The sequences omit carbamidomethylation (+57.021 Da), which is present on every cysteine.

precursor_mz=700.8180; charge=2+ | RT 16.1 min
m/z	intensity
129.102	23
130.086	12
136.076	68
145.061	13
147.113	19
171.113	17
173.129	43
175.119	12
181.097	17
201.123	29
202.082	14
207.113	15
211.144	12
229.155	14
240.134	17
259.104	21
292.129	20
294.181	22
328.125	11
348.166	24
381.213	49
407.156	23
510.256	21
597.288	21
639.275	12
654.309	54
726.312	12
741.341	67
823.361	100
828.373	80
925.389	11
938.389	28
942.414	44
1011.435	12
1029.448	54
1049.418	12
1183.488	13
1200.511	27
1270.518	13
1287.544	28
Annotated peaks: 147.113 is y1 +K | 294.181 is y2 +F | 381.213 is y3 +S | 510.256 is y4 +E | 597.288 is y5 +S | 654.309 is y6 +G | 741.341 is y7 +S | 828.373 is y8 +S | 942.414 is y9 +N | 1029.448 is y10 +S | 1200.511 is y12 +GN | 1287.544 is y13 +S | 201.123 is b2 +LS | 129.102 is y1-H2O | 130.086 is y1-NH3 | 925.389 is y9-NH3 | 1011.435 is y10-H2O | 1183.488 is y12-NH3 | 1270.518 is y13-NH3 | 240.134 is b3-H2O | 173.129 is a2 | 145.061 is SG internal | 202.082 is NS internal | 259.104 is SGN internal
Call: LSGNSNSSGSESFK (99%)
Formula: C56H89N17O25; Monoisotopic mass: 1399.6216 Da; Mass error: -0.1 ppm; Share of listed intensity explained: 64%; Bond coverage: 12 of 13; Species: Homo sapiens; Residues whose order the peaks leave open: G3-N4

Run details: Organism(s): Homo sapiens. Sample conditions: clinical group: histologically normal; time: adult; material: CD4+ T cells; extract: basic reversed-phase peptide fractionation; method: basic reversed-phase fractionation, LTQ Orbitrap Elite; fraction: 11. Acquired with HCD fragmentation.